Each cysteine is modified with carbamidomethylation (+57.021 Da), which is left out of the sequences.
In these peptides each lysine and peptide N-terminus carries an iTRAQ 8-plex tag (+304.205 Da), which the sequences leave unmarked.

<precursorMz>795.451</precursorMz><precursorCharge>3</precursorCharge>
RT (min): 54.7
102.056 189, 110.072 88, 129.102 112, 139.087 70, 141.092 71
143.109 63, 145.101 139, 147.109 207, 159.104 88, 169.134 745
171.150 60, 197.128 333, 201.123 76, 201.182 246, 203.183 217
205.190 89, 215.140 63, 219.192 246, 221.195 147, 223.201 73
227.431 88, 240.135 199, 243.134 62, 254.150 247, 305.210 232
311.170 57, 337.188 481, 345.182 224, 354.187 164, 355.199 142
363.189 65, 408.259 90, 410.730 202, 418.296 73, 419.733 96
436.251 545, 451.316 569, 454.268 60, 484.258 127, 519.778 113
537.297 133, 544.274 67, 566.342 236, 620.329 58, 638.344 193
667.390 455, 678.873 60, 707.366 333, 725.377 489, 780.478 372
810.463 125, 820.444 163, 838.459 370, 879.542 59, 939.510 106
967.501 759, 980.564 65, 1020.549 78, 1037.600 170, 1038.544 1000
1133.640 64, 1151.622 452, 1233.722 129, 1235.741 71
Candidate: MTTSLEALPVGTVLTDK (99%)
Elemental formula: C91[13C]14H182N24[15N]2O33S | Cleavages seen: 14 of 16 | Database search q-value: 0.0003 | Measured neutral mass: 2383.331 Da
Matched peaks:
y1: 451.316
y2: 566.342
y3: 667.390
y4: 780.478
y5: 879.542
y7: 1037.600
y9: 1233.722
b1: 436.251
b2: 537.297
b3: 638.344
b4: 725.377
b5: 838.459
b6: 967.501
b7: 1038.544
b8: 1151.622
b3-H2O: 620.329
b4-H2O: 707.366
b5-H2O: 820.444
a1: 408.259
a5: 810.463
a6: 939.510
int. PV-CO: 169.134
int. PV: 197.128
int. SL: 201.123
int. LT: 215.140
int. LE: 243.134
int. PVG: 254.150
E immonium: 102.056
intact tag: 305.210

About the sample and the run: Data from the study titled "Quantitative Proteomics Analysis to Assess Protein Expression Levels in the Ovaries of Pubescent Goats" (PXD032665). Sampled organism(s): Capra hircus. The sample: strain: Anhui white goat; material: ovary; itraq mix: prepubertal and pubertal ovaries. Protease: trypsin. Source instrument: Q Exactive HF.